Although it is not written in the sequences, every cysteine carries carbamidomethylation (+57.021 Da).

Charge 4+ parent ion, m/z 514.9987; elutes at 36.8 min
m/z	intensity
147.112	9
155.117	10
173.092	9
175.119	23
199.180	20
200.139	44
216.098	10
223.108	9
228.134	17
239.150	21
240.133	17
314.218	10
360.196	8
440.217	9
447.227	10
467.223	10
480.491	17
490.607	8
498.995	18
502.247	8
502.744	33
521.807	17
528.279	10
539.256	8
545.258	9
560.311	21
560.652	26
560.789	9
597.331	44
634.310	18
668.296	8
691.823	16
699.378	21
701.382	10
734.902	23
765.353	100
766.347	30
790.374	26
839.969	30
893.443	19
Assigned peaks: 175.119 y(1)+ | 314.218 a(2)+ | 447.227 y(7)++ | 467.223 y(3)+ | 502.247 y(8)-H2O++ | 502.744 y(8)-NH3++ | 528.279 b(4)+ | 560.789 y(9)++ | 634.310 y(10)++ | 668.296 y(5)+ | 691.823 y(11)++ | 765.353 y(6)+ | 790.374 b(6)+ | 893.443 y(7)+
Interpretation: K[GG]VEGFDM[Oxidation]VQKPSNYER
How sure: 0.99
Modifications: a diglycine remnant of ubiquitin on K1 and oxidation on M7
Calculated mass: 2055.9684 Da
Precursor error: -1.3 ppm
Bonds covered: 9 of 15
Species: Mus musculus
Observed mass: 2055.966 Da
Residues the ladder does not order: K1-G4, V8-Q9, S12-N13, Y14-E15

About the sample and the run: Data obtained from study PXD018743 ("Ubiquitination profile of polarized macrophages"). The biological material was derived from Mus musculus. The study profiles protein ubiquitination in mouse macrophages polarized by different stimuli. Macrophages treated with PBS (control), LPS (pro-inflammatory) or IL-4 (alternative stimulation) were subjected to ubiquitin-remnant (K-ε-GG) peptide enrichment and label-free LC-MS/MS, one run per condition. Proteins were subjected to digestion with trypsin. Acquisition: HCD on Q Exactive.